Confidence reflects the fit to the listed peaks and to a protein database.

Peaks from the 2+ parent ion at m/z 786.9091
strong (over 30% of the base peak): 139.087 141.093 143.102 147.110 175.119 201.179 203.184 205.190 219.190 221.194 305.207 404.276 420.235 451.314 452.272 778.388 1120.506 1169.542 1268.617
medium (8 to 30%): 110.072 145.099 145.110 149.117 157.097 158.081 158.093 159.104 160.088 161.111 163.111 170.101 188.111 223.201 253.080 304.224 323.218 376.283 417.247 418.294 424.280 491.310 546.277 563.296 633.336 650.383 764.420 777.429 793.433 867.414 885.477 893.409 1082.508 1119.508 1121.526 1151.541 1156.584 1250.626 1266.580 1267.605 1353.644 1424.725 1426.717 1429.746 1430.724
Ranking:
- [iTRAQ8plex]-VSSQSFSEIER: secure, 99%
PTMs: an iTRAQ 8-plex tag on the N-terminus
Molecular formula: C60[13C]7H109N18[15N]O24
Calculated mass: 1571.8098 Da
Error: -3.9 ppm
Backbone bonds with an ion: 6 of 10
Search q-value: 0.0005
Protein match: ADP-ribosylation factor GTPase-activating protein 2 (ARFGAP2, A0A8D0SC03)
Position in protein: 235-245
Neutral mass: 1571.804 Da
Explained peaks: 158.093 is y(1)-NH3+, 175.119 is y(1)+, 376.283 is a(1)+, 404.276 is b(1)+, 417.247 is y(3)+, 491.310 is b(2)+, 778.388 is precursor-NH3++, 793.433 is b(5)+, 867.414 is y(7)+, 1082.508 is y(9)+, 1151.541 is y(10)-H2O+, 1156.584 is b(8)+, 1169.542 is y(10)+

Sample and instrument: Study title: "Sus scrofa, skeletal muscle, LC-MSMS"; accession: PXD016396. The sample derives from Sus scrofa domesticus. Digestion protease: trypsin. Fragmentation was carried out by HCD, with Orbitrap Fusion as the instrument.